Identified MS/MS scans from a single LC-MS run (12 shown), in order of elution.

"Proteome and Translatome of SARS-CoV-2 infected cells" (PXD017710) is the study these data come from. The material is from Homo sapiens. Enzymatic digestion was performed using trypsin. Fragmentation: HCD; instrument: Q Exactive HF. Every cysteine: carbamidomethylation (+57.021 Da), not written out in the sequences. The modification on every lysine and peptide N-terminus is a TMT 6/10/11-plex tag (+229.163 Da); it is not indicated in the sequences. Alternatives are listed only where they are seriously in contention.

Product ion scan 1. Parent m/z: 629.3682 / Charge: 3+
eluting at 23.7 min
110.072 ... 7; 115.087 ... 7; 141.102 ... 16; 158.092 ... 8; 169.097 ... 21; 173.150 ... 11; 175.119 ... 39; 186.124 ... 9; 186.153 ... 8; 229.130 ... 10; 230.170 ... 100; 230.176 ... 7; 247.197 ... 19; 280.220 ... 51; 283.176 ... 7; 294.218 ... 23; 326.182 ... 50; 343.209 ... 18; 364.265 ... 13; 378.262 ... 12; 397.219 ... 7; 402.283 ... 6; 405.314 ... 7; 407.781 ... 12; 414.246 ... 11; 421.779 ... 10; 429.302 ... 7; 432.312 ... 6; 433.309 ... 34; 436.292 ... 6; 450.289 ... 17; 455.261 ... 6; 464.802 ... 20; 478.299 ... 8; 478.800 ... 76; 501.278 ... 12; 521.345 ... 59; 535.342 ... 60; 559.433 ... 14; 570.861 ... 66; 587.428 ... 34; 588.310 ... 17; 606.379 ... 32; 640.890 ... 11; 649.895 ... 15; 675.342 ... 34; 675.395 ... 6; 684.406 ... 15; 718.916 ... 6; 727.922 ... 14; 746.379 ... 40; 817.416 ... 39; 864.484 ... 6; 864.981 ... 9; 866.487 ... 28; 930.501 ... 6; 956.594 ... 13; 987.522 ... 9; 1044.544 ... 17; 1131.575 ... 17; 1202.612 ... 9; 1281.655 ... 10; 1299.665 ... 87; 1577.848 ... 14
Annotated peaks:
mz,ion
175.12,y1
343.21,y3
414.25,y4
501.28,y5
588.31,y6
675.34,y7
746.38,y8
817.42,y9
930.50,y10
987.52,y11
1044.54,y12
1131.58,y13
1202.61,y14
1299.67,y15
587.43,b1
294.22,b1^2
378.26,b3^2
421.78,b4^2
450.29,b5^2
956.59,b6
478.80,b6^2
535.34,b7^2
570.86,b8^2
606.38,b9^2
649.90,b10^2
158.09,y1-NH3
229.13,y2-NH3
326.18,y3-NH3
397.22,y4-NH3
1281.66,y15-H2O
640.89,b10-H2O^2
684.41,b11-H2O^2
727.92,b12-H2O^2
559.43,a1
141.10,int(PA-CO)
169.10,int(PA)
230.17,intact tag
Assignment: KPASGGLAASSSAPAR - 0.99

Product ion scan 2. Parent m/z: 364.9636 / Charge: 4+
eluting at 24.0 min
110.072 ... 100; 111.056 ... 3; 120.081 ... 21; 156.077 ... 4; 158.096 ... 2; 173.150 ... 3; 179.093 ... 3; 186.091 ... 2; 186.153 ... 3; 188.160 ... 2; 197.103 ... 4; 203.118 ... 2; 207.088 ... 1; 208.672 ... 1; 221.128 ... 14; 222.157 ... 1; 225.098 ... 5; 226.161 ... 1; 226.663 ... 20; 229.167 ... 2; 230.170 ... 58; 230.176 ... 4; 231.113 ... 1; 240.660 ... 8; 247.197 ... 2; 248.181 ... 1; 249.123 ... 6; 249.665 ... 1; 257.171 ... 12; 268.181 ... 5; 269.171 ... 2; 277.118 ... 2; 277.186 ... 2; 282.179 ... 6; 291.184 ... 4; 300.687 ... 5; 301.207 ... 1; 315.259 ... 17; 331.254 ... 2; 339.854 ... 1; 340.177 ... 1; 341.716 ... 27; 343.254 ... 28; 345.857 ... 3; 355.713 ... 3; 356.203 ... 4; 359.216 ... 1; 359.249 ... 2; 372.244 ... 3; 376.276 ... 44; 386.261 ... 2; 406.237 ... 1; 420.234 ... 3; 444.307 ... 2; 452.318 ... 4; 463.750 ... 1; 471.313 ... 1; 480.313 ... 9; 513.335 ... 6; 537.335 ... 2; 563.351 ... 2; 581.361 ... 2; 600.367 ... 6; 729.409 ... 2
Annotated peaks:
mz,ion
376.28,y1
513.34,y2
257.17,y2^2
600.37,y3
300.69,y3^2
729.41,y4
343.25,b1
480.31,b2
240.66,b2^2
581.36,b3
291.18,b3^2
359.25,y1-NH3
356.20,y4-H2O^2
563.35,b3-H2O
282.18,b3-H2O^2
355.71,b4-H2O^2
420.23,b5-H2O^2
463.75,b6-H2O^2
315.26,a1
452.32,a2
197.10,int(SH-CO)
207.09,int(SH-H2O)
221.13,int(TF-CO)
225.10,int(SH)
231.11,int(TF-H2O)
249.12,int(TF)
277.12,int(FE)
110.07,imm H
120.08,imm F
230.17,intact tag
Assignment: LHTFESHK - 0.99

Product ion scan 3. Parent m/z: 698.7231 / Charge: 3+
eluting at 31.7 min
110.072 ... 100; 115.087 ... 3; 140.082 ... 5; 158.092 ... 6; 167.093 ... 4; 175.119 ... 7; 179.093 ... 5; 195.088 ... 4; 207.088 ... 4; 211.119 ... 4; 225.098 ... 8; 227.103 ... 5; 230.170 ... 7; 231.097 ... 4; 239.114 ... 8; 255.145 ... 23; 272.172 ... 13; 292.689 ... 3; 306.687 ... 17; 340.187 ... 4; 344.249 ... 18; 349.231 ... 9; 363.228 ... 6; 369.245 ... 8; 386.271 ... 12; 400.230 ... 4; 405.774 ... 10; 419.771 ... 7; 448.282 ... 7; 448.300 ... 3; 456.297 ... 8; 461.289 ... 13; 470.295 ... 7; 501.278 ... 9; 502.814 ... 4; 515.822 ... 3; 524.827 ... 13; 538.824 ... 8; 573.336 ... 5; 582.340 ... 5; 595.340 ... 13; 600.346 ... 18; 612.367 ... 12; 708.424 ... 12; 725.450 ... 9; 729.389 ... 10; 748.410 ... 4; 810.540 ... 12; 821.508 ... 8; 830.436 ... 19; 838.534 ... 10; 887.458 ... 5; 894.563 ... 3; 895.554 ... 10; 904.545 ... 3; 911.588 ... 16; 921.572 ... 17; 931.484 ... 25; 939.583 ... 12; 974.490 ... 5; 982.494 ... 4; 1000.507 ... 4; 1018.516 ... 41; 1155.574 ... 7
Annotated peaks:
mz,ion
175.12,y1
272.17,y2
400.23,y3
501.28,y4
600.35,y5
729.39,y6
830.44,y7
931.48,y8
1018.52,y9
1155.57,y10
386.27,b1
612.37,b3
306.69,b3^2
725.45,b4
363.23,b4^2
838.53,b5
419.77,b5^2
939.58,b6
470.30,b6^2
538.82,b7^2
582.34,b8^2
158.09,y1-NH3
255.15,y2-NH3
1000.51,y9-H2O
595.34,b3-NH3
708.42,b4-NH3
821.51,b5-NH3
921.57,b6-H2O
461.29,b6-H2O^2
573.34,b8-H2O^2
810.54,a5
911.59,a6
207.09,int(HS-H2O)
211.12,int(TH-CO)
225.10,int(HS)
227.10,int(PE)
231.10,int(TE)
239.11,int(TH)
340.19,int(PEL)
110.07,imm H
230.17,intact tag
Assignment: RPELLTHSTTEVTQPR - 0.99

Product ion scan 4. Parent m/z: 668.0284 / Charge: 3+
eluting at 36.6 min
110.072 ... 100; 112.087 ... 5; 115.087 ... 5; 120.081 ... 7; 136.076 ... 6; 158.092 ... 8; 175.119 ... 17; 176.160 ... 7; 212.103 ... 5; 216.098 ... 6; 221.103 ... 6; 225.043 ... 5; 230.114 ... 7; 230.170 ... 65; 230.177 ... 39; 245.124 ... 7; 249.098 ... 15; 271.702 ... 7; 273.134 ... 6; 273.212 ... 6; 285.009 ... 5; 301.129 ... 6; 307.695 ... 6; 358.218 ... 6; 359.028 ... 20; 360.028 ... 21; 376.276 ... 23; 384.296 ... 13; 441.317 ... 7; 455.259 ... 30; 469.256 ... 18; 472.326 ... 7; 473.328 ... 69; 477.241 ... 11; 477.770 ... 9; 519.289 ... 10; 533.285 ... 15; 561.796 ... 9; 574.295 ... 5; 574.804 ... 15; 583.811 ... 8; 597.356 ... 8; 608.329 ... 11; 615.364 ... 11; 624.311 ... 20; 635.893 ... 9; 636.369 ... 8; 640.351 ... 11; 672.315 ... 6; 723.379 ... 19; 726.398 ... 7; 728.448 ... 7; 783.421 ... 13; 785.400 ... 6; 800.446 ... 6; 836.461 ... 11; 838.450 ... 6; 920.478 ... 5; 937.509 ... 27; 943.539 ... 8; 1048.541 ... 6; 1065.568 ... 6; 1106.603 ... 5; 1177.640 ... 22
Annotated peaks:
mz,ion
175.12,y1
477.24,y4
624.31,y5
723.38,y6
836.46,y7
307.70,b3^2
800.45,b5
937.51,b6
469.26,b6^2
1065.57,b7
533.29,b7^2
583.81,b8^2
640.35,b9^2
158.09,y1-NH3
245.12,y2-NH3
597.36,b3-NH3
726.40,b4-NH3
783.42,b5-NH3
920.48,b6-NH3
1048.54,b7-NH3
574.80,b8-H2O^2
110.07,imm H
112.09,imm R-NH3
120.08,imm F
230.17,intact tag
Assignment: LRDEGHQTLVFSQSR - 0.99

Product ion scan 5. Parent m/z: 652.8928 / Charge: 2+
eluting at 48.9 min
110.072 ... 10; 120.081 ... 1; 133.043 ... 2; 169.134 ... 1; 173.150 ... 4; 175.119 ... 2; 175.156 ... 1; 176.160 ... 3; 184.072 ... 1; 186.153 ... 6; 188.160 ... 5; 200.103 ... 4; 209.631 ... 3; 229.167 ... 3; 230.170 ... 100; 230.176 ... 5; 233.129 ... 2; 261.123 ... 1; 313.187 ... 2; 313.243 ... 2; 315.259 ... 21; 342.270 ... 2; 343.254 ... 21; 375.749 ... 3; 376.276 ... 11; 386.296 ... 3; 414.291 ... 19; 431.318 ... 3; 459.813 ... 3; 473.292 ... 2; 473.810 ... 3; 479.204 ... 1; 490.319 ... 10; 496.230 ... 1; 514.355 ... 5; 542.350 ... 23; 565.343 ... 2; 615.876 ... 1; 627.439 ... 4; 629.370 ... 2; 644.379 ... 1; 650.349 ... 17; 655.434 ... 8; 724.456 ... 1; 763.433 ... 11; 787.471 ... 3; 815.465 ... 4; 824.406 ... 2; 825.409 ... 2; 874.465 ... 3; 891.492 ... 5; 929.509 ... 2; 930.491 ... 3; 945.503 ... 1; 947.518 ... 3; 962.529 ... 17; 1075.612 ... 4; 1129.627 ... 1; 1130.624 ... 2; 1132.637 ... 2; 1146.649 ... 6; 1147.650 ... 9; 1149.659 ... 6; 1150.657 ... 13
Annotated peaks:
mz,ion
376.28,y1
490.32,y2
650.35,y3
763.43,y4
891.49,y5
962.53,y6
343.25,b1
414.29,b2
542.35,b3
655.43,b4
815.47,b5
929.51,b6
473.29,y2-NH3
874.47,y5-NH3
945.50,y6-NH3
315.26,a1
386.30,a2
514.36,a3
627.44,a4
787.47,a5
644.38,precursor-NH3^2
200.10,int(AQ)
313.19,int(AQL)
133.04,imm C(cam)
230.17,intact tag
Assignment: IAQLCNK - 0.99

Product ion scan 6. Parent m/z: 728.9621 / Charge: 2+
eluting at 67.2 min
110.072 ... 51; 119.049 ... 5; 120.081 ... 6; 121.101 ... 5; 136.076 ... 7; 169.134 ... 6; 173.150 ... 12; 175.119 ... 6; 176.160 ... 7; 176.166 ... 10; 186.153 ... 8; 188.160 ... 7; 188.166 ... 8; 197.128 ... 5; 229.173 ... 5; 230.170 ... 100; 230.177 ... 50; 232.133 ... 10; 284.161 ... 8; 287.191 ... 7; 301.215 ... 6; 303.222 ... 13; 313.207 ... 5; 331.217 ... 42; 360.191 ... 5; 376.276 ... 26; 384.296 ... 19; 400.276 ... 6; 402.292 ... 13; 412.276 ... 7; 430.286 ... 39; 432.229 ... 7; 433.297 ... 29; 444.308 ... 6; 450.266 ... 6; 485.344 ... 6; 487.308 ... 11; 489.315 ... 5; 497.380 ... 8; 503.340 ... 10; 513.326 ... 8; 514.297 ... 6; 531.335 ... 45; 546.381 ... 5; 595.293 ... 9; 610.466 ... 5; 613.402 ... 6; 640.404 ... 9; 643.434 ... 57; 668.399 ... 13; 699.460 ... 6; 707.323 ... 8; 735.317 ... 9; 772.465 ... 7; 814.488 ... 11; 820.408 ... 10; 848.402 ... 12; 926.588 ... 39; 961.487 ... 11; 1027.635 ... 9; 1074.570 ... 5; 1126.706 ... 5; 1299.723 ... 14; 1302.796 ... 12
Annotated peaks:
mz,ion
376.28,y1
433.30,y2
546.38,y3
643.43,y4
926.59,y7
1027.64,y8
1126.71,y9
331.22,b1
430.29,b2
531.34,b3
814.49,b6
412.28,b2-H2O
513.33,b3-H2O
303.22,a1
402.29,a2
503.34,a3
284.16,int(PVS)
230.17,intact tag
Assignment: TVTPVSPLGK - 0.99

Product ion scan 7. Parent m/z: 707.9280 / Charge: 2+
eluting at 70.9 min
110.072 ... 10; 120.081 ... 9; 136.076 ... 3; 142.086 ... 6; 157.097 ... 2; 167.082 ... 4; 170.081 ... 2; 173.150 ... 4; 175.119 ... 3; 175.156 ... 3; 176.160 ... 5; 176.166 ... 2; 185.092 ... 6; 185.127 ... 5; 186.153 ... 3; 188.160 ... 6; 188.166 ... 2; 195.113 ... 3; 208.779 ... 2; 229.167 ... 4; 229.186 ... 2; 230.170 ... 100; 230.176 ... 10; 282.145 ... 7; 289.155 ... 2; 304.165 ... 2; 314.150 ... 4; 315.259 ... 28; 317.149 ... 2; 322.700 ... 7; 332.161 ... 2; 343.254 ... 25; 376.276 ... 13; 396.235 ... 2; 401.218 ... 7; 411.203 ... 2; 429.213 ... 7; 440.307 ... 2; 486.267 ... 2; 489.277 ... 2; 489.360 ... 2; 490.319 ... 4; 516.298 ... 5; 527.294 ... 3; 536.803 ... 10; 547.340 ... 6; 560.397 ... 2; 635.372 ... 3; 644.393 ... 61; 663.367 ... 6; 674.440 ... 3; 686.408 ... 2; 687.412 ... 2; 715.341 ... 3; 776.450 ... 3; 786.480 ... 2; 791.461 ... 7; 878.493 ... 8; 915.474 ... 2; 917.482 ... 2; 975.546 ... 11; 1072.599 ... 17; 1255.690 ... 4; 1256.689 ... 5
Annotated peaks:
mz,ion
376.28,y1
490.32,y2
547.34,y3
644.39,y4
322.70,y4^2
791.46,y5
396.24,y5^2
878.49,y6
975.55,y7
1072.60,y8
536.80,y8^2
343.25,b1
440.31,b2
315.26,a1
157.10,int(PS-CO)
167.08,int(PS-H2O)
185.09,int(PS)
195.11,int(PP)
282.15,int(PPS)
314.15,int(PSF-H2O)
332.16,int(PSF)
429.21,int(PPSF)
120.08,imm F
230.17,intact tag
Assignment: LPPSFPGNK - 0.99

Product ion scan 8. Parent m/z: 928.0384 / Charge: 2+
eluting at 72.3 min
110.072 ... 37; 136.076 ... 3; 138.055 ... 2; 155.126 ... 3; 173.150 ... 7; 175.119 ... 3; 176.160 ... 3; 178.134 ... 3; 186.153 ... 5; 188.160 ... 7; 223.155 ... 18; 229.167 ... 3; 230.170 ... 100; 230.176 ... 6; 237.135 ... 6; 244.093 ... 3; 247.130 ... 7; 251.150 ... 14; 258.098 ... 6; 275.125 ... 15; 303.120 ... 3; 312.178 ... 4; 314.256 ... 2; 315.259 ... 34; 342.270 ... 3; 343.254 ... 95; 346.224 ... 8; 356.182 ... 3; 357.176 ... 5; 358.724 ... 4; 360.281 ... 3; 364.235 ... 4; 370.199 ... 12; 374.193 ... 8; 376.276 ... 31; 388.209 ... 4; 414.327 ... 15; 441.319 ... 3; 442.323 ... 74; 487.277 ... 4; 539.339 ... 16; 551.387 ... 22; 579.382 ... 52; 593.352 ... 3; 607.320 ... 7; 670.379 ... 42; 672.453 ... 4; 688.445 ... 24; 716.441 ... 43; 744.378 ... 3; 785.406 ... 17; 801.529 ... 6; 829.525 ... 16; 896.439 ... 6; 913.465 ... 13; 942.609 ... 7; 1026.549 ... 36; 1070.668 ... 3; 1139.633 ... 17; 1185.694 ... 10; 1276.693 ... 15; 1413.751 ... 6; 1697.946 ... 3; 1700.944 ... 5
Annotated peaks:
mz,ion
376.28,y1
539.34,y2
670.38,y3
785.41,y4
913.47,y5
1026.55,y6
1139.63,y7
1276.69,y8
1413.75,y9
343.25,b1
442.32,b2
579.38,b3
716.44,b4
829.53,b5
942.61,b6
1070.67,b7
1185.69,b8
593.35,b8^2
896.44,y5-NH3
315.26,a1
414.33,a2
551.39,a3
688.45,a4
801.53,a5
223.16,int(HI-CO)
237.14,int(VH)
244.09,int(QD)
247.13,int(HH-CO)
251.15,int(HI)
275.13,int(HH)
357.18,int(LQD)
364.24,int(HIL)
374.19,int(VHH)
388.21,int(HHI)
487.28,int(VHHI)
110.07,imm H
136.08,imm Y
230.17,intact tag
Assignment: LVHHILQDMYK - 0.99

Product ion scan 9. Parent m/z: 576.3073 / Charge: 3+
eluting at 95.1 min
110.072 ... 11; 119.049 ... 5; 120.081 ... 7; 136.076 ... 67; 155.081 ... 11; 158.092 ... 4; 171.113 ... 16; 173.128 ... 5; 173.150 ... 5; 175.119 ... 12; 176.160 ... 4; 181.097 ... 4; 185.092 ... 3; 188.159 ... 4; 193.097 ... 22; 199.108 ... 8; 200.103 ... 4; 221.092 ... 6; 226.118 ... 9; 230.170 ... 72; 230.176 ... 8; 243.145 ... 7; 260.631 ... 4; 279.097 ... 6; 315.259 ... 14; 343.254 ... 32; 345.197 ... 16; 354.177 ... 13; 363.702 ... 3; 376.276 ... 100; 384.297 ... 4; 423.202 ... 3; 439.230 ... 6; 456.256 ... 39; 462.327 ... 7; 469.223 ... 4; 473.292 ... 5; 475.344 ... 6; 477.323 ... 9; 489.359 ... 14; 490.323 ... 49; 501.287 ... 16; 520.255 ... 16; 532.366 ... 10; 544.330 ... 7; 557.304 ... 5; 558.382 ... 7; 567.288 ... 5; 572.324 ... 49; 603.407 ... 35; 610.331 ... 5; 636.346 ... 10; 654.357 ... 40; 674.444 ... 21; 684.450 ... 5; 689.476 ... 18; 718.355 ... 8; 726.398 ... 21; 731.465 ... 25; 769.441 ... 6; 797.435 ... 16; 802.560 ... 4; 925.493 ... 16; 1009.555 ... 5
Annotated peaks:
mz,ion
175.12,y1
423.20,y3
520.26,y4
260.63,y4^2
718.36,y6
343.25,b1
490.32,b2
603.41,b3
674.44,b4
731.47,b5
1009.56,b7
158.09,y1-NH3
456.26,y4-CH4SO
557.30,y5-CH4SO
654.36,y6-CH4SO
315.26,a1
462.33,a2
120.08,imm F
136.08,imm Y
230.17,intact tag
Assignment: LFLAGYDPTPTM[Oxidation]R - 0.99

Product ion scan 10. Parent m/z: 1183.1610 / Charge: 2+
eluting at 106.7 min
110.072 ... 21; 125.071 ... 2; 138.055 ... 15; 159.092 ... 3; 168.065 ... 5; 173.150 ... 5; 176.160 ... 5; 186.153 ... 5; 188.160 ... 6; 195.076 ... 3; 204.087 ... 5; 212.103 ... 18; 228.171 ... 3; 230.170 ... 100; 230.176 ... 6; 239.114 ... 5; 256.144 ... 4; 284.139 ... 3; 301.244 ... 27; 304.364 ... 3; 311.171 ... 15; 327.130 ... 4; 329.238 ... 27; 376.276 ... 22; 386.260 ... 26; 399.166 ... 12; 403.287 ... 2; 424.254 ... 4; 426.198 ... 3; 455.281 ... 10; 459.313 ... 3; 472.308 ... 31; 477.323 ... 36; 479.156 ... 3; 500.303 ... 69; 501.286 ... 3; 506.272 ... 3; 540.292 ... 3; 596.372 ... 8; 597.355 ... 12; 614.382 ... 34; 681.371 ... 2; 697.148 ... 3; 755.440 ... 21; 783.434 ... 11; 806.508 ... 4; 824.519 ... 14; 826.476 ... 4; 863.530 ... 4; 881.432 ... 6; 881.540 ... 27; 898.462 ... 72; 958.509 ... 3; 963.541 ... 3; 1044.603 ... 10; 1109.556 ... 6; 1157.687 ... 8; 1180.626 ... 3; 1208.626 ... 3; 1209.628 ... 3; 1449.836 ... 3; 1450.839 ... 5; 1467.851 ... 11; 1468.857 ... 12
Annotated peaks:
mz,ion
376.28,y1
477.32,y2
614.38,y3
824.52,y5
881.54,y6
1044.60,y7
1157.69,y8
1467.85,y11
329.24,b1
386.26,b2
500.30,b3
597.36,b4
783.43,b5
898.46,b6
1109.56,b8
1208.63,b9
459.31,y2-H2O
596.37,y3-H2O
806.51,y5-H2O
863.53,y6-H2O
1449.84,y11-H2O
881.43,b6-NH3
301.24,a1
472.31,a3
755.44,a5
1180.63,a9
212.10,int(NP)
239.11,int(HT)
256.14,int(PW-CO)
284.14,int(PW)
311.17,int(PNV)
327.13,int(DPN)
399.17,int(PWD)
424.25,int(PNVL)
426.20,int(DPNV)
110.07,imm H
159.09,imm W
230.17,intact tag
1209.63,b9 M+1
1450.84,y11-H2O M+1
1468.86,y11 M+1
Assignment: VGNPWDPNVLYGPLHTK - 0.99

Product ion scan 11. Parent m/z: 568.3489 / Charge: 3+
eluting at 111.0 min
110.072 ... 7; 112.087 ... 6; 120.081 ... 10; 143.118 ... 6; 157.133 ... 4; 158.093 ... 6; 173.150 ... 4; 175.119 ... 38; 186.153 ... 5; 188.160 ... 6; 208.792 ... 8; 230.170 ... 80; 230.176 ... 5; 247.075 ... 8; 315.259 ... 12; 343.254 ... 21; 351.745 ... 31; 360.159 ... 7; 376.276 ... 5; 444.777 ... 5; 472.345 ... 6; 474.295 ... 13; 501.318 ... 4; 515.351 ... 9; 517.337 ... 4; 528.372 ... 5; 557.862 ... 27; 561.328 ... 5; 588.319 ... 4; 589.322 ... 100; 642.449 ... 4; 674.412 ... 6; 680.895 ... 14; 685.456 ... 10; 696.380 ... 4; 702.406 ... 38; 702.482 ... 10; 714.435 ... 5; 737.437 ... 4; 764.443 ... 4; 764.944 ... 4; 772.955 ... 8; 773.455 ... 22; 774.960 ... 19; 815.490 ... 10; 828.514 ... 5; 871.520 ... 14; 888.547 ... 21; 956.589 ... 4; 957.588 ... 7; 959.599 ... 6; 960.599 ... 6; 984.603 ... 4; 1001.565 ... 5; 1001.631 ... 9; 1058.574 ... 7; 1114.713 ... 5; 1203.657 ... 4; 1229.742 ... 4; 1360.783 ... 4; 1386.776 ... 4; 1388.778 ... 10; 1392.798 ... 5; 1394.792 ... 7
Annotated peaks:
mz,ion
175.12,y1
702.48,y4
351.75,y4^2
888.55,y6
444.78,y6^2
1001.63,y7
501.32,y7^2
1114.71,y8
557.86,y8^2
1229.74,y9
1360.78,y10
680.90,y10^2
343.25,b1
474.30,b2
589.32,b3
702.41,b4
815.49,b5
1058.57,b8
158.09,y1-NH3
515.35,y2-NH3
685.46,y4-NH3
871.52,y6-NH3
984.60,y7-NH3
315.26,a1
561.33,a3
674.41,a4
247.08,int(MD)
360.16,int(MDL)
528.37,int(GLK)
112.09,imm R-NH3
230.17,intact tag
Assignment: LMDLLGEGLKR - 0.99

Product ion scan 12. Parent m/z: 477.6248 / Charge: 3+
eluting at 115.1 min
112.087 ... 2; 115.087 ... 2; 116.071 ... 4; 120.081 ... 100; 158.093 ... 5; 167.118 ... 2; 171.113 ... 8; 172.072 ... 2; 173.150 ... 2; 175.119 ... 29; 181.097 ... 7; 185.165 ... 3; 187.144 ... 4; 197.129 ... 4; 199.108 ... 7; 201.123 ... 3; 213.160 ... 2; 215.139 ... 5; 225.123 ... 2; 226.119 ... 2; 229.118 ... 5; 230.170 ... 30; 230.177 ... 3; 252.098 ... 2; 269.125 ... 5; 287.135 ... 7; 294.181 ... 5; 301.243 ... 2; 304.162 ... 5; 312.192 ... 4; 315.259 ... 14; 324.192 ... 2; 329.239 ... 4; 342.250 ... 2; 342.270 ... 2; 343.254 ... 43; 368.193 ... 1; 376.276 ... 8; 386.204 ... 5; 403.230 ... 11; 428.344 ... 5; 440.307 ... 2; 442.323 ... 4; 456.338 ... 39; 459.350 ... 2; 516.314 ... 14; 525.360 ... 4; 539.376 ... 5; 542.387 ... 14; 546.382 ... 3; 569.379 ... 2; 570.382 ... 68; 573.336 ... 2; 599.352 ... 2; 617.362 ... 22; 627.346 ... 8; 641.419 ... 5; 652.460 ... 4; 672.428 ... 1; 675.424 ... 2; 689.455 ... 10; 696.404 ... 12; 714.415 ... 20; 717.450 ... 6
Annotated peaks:
mz,ion
175.12,y1
304.16,y2
403.23,y3
516.31,y4
617.36,y5
714.42,y6
343.25,b1
456.34,b2
570.38,b3
717.45,b4
158.09,y1-NH3
287.14,y2-NH3
386.20,y3-NH3
599.35,y5-H2O
696.40,y6-H2O
315.26,a1
428.34,a2
542.39,a3
689.46,a4
171.11,int(PT-CO)
181.10,int(PT-H2O)
185.17,int(IV-CO)
187.14,int(TI-CO)
197.13,int(TI-H2O)
199.11,int(PT)
201.12,int(VE-CO)
213.16,int(IV)
215.14,int(TI)
229.12,int(VE)
294.18,int(PTI-H2O)
312.19,int(PTI)
112.09,imm R-NH3
120.08,imm F
230.17,intact tag
Assignment: LLNFPTIVER - 0.99